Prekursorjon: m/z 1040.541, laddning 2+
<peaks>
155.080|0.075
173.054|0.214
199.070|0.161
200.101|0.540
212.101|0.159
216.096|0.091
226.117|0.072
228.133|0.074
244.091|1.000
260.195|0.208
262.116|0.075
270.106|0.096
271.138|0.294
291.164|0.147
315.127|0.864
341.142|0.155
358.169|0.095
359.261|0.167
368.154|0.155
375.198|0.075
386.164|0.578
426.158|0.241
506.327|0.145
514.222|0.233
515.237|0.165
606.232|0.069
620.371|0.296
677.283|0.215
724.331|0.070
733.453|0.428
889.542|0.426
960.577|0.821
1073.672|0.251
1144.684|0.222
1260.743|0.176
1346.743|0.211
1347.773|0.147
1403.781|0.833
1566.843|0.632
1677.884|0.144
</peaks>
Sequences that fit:
* DGAAAQYGSDAIAGVINFVLK	99%
Matched intensity: 84%; Bonds covered: 16 of 20; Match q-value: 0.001
Ions assigned:
173.054 → b2
200.101 → int AQ
216.096 → a3
228.133 → int IN
244.091 → b3
260.195 → y2
262.116 → int NF
271.138 → int AAQ
315.127 → b4
358.169 → a5
359.261 → y3
368.154 → b5-H2O
375.198 → int INF
386.164 → b5
506.327 → y4
514.222 → b6
620.371 → y5
677.283 → b7
733.453 → y6
889.542 → y8
960.577 → y9
1073.672 → y10
1144.684 → y11
1346.743 → y13
1403.781 → y14
1566.843 → y15
1677.884 → y16-NH3

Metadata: Enzyme: trypsin. The instrument was Q Exactive.